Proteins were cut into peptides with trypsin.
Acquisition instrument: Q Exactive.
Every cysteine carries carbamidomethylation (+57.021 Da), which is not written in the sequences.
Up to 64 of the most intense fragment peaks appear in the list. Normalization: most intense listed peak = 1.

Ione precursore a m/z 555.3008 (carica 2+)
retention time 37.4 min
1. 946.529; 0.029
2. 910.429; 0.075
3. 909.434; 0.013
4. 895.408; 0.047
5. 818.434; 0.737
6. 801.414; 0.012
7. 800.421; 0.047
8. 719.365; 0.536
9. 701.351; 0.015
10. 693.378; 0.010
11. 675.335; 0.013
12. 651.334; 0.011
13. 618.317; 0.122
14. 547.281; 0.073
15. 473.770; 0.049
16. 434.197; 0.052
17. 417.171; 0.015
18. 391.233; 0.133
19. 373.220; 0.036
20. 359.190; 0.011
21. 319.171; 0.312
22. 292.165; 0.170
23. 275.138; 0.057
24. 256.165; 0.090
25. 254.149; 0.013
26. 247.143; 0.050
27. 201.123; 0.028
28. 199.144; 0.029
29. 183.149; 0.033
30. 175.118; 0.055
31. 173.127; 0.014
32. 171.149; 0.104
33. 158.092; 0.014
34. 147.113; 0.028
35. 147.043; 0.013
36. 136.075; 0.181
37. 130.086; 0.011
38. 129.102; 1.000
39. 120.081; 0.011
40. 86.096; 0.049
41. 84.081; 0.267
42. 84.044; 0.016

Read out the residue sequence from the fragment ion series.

A neutral mass of 1108.587 Da follows from the precursor at m/z 555.3008 with charge 2+.

y ions, from the C-terminus, starting at water plus a proton (19.018):
y1 175.118: +156.100 = R
y3 319.171: +144.053 = a gap that may be G + S (this step gives no order)
y4 434.197: +115.026 = D
y5 547.281: +113.084 = L/I
y6 618.317: +71.036 = A
y7 719.365: +101.048 = T
y8 818.434: +99.069 = V
y9 946.529: +128.095 = K
What remains between the final y ion and the whole peptide (MH+)? 163.07 = Y

The b series is read from the N-terminus and starts from a proton (1.007):
b2 292.165: +291.158 = a gap that may be K + Y (this step gives no order)
b3 391.233: +99.068 = V

From these steps alone: YKVTALD{144.053}R. I and L are not distinguished.

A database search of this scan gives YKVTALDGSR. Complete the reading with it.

The gap of 144.053 is GS, calculated 144.053.
The peptide's calculated mass is 1108.588 Da.

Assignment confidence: 99%
Peak assignments: 175.118 (y1) | 319.171 (y3) | 434.197 (y4) | 547.281 (y5) | 618.317 (y6) | 719.365 (y7) | 818.434 (y8) | 946.529 (y9) | 473.770 (y9^2) | 292.165 (b2) | 391.233 (b3) | 158.092 (y1-NH3) | 417.171 (y4-NH3) | 701.351 (y7-H2O) | 800.421 (y8-H2O) | 801.414 (y8-NH3) | 275.138 (b2-NH3) | 373.220 (b3-H2O) | 173.127 (internal VT-CO) | 201.123 (internal VT) | 84.081 (immonium K-NH3) | 86.096 (immonium L/I) | 136.075 (immonium Y)